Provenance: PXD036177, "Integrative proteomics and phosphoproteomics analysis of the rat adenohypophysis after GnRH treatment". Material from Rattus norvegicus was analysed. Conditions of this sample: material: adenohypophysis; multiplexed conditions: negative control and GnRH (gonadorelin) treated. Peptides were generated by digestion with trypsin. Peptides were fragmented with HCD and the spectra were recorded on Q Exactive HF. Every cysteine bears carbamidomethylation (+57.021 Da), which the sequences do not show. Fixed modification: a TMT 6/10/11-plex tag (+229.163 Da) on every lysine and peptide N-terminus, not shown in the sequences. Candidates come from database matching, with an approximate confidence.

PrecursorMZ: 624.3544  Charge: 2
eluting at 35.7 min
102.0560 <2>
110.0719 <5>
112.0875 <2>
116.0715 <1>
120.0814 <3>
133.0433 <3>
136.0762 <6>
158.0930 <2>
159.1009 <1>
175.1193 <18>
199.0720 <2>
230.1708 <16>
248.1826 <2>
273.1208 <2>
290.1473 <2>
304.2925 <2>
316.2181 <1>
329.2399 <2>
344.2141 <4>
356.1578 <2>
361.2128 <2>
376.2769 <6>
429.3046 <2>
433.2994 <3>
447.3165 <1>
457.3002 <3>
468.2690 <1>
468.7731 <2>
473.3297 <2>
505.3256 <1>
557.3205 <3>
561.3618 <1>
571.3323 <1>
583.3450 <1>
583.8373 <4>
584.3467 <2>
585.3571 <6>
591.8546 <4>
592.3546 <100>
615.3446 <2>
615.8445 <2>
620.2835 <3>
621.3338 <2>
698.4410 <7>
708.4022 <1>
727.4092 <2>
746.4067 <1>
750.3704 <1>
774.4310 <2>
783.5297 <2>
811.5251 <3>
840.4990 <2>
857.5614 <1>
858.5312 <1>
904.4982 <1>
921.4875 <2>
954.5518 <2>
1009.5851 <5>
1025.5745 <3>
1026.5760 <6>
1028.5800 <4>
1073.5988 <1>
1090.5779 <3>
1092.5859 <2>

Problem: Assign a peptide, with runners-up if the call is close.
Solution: NLQLLM[+15.9949]DR (prob. 99%)

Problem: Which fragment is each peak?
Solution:
112.0875  Imm-R-NH3
158.0930  y1-NH3
175.1193  y1
230.1708  cleaved tag
273.1208  y2-NH3
290.1473  y2
316.2181  a1
344.2141  b1
429.3046  a2
457.3002  b2
585.3571  b3
592.3546  prec-CH4SO(2+)
615.3446  prec-H2O(2+)
615.8445  prec-NH3(2+)
698.4410  b4
727.4092  y6-CH4SO
783.5297  a5
811.5251  b5
840.4990  y7-CH4SO
904.4982  y7
1009.5851  b7-CH4SO
1073.5988  b7

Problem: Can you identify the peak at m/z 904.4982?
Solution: m/z 904.4982 is y7: the last 7 residues (LQLLMDR), charge 1+.

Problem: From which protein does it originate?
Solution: Eukaryotic translation initiation factor 3 subunit H (Eif3h, Q6P9U8), residues 242 to 249 (not unique: other genes encoding it, 1).